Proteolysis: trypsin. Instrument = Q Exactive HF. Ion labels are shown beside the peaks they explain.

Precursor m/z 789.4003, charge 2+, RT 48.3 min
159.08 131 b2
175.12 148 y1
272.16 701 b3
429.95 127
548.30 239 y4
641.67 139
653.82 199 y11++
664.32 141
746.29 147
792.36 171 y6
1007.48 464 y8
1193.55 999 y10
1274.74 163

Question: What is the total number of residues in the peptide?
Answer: 14 residues long.

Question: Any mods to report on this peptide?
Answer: Modifications to report: none.

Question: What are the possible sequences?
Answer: TGLIGESKEDNMKR
Posterior probability: 99%

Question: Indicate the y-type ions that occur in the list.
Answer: y1, y4, y6, y8, y10 and y11.

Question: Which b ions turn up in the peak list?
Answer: b2 and b3.

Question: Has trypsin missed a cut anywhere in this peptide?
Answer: 2: after K8 and K13.